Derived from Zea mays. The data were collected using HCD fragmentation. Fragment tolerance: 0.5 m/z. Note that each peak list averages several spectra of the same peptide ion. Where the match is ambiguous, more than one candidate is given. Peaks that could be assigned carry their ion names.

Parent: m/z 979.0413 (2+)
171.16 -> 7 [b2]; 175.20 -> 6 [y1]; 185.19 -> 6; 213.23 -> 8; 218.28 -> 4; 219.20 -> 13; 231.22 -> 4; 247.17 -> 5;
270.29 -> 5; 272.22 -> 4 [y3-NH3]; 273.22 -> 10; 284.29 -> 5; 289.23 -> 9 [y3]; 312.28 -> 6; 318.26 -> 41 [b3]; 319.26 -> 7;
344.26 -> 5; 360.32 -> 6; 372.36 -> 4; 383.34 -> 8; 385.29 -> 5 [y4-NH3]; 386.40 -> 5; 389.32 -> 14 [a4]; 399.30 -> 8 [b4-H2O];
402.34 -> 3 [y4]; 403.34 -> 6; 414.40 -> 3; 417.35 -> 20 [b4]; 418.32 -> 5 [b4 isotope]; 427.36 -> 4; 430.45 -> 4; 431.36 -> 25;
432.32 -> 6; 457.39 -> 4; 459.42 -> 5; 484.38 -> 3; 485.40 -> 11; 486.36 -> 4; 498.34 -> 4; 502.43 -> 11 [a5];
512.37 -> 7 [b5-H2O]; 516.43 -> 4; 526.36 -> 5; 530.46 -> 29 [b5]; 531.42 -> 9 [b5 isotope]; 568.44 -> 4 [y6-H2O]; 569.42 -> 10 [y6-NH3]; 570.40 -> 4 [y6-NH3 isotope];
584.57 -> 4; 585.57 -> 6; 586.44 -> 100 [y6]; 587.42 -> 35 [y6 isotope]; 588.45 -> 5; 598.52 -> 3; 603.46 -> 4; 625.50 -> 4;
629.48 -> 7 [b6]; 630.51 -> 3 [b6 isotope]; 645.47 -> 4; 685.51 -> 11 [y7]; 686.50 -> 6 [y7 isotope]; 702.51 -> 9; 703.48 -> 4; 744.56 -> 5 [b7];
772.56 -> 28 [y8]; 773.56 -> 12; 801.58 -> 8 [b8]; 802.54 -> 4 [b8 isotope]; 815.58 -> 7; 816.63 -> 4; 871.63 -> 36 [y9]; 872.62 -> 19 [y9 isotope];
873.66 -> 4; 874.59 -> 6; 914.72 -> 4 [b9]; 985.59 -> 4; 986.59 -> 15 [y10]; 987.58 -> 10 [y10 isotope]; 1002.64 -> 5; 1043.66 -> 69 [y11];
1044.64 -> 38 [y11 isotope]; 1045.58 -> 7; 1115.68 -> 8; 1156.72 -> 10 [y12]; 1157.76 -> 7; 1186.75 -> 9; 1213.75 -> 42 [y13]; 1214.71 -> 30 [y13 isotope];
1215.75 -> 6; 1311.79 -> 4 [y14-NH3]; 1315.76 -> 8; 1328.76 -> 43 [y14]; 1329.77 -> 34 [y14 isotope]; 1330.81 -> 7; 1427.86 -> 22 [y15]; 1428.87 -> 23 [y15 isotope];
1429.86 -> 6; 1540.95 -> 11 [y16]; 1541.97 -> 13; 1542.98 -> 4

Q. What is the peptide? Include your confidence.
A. VAFVLVDGIGDVSVPSLGGR
Confidence: 0.99
Alternative assignments: none in contention

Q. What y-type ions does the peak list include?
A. y1, y3, y4, y6, y7, y8, y9, y10, y11, y12, y13, y14, y15 and y16.